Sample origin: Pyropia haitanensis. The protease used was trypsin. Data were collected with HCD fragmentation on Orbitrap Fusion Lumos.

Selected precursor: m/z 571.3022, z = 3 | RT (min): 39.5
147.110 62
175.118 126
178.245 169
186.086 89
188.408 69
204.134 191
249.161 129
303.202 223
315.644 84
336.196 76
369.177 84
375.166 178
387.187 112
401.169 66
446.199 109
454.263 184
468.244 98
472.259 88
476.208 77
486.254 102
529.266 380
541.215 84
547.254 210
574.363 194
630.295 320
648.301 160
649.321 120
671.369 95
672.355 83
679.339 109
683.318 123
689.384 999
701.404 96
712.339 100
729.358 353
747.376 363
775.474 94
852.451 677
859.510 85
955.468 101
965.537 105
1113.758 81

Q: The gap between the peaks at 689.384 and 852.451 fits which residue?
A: Here the gap is 163.067, a match for tyrosine (Y) with its residue mass of 163.063.

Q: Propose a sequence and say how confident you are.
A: TPYNATVLYN[Deamidated]GTLVGK (secure, 98%)

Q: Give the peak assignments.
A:
147.110: y1
204.134: y2
303.202: y3
336.196: y7-H2O^2+
375.166: int. PYN
387.187: int. N[Deamidated]GTL
476.208: b4
547.254: b5
574.363: y6
630.295: b6-H2O
648.301: b6
671.369: y7-H2O
672.355: y7-NH3
689.384: y7
729.358: b7-H2O
747.376: b7
852.451: y8
965.537: y9

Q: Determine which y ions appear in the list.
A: y1, y2, y3, y6, y7, y8 and y9.

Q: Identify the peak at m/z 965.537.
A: The peak at m/z 965.537 is assigned to y9, which represents the last 9 residues (LYNGTLVGK), charge 1+.

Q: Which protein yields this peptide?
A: Uncharacterized protein (I4F81_010213, A0ACC3CD10, Pyropia yezoensis), residues 73 to 88.